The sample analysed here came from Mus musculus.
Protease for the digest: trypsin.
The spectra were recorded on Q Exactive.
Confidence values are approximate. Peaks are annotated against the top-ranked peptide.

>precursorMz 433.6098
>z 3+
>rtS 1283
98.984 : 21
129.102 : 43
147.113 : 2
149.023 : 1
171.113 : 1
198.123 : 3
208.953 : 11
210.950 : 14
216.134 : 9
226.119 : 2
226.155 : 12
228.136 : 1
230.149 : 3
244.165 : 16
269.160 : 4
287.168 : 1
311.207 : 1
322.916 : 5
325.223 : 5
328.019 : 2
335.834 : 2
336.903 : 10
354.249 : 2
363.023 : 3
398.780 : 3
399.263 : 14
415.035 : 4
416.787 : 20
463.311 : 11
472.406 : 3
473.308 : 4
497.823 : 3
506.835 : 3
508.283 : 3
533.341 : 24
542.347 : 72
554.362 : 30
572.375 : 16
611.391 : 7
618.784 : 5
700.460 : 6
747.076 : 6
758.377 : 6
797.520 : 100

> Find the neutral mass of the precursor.
It is 1297.808 Da, since (m/z − 1.00728) × 3 gives that value.

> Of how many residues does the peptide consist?
Residue count: 12.

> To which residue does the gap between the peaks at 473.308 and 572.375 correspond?
The spacing comes out at 99.067. That corresponds to valine (V), residue mass 99.068.

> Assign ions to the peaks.
y1	147.113
y2	244.165
y4	473.308
y5	572.375
y7	797.520
y7^2	399.263
y8^2	463.311
y10^2	542.347
b2	216.134
b3	287.168
y1-H2O	129.102
y2-H2O	226.155
y3-H2O	354.249
y5-H2O	554.362
y9-H2O^2	497.823
y10-H2O^2	533.341
b2-H2O	198.123
b3-H2O	269.160
internal TK	230.149
internal PKV	325.223

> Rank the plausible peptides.
SKASKPKVTKPK (confidence 0.99)

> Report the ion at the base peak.
The peak at m/z 797.520 is assigned to y7, which represents the last 7 residues (PKVTKPK), charge 1+.

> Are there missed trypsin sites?
Yes, 2; the enzyme did not cut after K2 and K7.